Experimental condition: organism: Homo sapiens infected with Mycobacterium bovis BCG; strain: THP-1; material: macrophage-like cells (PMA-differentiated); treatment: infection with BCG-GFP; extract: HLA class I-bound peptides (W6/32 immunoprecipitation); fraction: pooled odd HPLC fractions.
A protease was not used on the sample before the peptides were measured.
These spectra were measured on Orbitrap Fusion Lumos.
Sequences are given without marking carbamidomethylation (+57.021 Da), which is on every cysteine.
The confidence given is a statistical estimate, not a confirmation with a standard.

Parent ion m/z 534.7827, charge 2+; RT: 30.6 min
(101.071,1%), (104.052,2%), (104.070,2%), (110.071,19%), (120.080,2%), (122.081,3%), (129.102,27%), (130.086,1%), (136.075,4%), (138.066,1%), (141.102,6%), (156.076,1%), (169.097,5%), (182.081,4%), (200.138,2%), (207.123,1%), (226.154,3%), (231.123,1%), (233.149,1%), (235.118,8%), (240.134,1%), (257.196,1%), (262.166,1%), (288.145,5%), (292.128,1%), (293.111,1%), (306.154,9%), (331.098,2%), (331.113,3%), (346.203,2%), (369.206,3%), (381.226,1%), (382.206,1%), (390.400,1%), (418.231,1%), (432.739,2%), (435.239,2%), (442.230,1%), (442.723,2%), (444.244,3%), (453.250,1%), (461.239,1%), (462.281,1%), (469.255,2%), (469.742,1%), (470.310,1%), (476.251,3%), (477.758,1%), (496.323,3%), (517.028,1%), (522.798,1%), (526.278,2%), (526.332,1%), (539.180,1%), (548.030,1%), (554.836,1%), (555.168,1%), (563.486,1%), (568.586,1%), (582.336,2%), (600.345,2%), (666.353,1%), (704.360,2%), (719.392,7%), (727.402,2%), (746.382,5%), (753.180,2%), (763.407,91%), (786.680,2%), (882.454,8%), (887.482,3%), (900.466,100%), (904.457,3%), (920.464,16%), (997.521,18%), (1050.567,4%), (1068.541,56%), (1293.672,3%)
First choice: APHPRLSQY
Match confidence: 0.99
Calculated mass: 1067.5512 Da
Cleavages seen: 5 of 8
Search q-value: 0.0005
Stretches of unproven order: R5-Q8
Ions assigned:
y1: 182.08
y5: 666.35
y6: 763.41
y6++: 382.21
y7: 900.47
y8: 997.52
b2: 169.10
b3: 306.15
b8: 887.48
b8++: 444.24
y2-H2O: 292.13
y2-NH3: 293.11
y6-NH3: 746.38
y7-H2O: 882.45
b3-H2O: 288.15
b8-H2O++: 435.24
a2: 141.10
internal-PH-CO: 207.12
internal-PH: 235.12
internal-PRLSQ: 582.34
immonium Q: 101.07
immonium H: 110.07
immonium Y: 136.08